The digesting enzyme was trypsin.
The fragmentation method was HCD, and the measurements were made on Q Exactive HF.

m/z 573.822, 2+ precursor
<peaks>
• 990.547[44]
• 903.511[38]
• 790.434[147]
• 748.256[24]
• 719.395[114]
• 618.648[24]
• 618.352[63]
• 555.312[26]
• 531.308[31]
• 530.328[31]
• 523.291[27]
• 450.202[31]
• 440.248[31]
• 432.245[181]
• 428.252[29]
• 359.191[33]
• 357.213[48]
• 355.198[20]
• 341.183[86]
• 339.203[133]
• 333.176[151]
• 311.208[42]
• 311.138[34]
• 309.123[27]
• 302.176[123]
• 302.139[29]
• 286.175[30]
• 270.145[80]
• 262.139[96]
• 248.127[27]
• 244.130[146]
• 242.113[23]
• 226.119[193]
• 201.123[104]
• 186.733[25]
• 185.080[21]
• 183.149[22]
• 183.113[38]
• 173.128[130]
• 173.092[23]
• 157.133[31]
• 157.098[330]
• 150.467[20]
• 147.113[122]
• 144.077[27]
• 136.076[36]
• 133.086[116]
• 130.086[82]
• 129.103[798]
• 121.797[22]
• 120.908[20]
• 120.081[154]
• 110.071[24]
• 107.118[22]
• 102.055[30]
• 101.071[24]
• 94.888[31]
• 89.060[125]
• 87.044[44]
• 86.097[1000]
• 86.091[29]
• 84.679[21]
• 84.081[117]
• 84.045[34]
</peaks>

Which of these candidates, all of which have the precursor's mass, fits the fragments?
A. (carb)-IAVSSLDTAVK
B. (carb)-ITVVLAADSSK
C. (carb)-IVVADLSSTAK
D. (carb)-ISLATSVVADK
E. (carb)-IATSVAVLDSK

The answer is D, (carb)-ISLATSVVADK.

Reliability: 90%
Matched peaks: 86.10 [immonium L/I] | 129.10 [a1] | 157.10 [b1] | 226.12 [b2-H2O] | 432.25 [y4] | 333.18 [y3] | 790.43 [y8] | 244.13 [b2] | 339.20 [b3-H2O] | 173.13 [SL-CO internal] | 147.11 [y1] | 84.08 [immonium K-NH3] | 719.40 [y7] | 201.12 [SL internal] | 262.14 [y2] | 130.09 [y1-NH3] | 618.35 [y6] | 357.21 [b3] | 990.55 [y10] | 183.11 [SL-H2O internal] | 903.51 [y9] | 359.19 [ATSV internal] | 531.31 [y5] | 286.18 [LAT internal] | 428.25 [b4] | 173.09 [AT internal]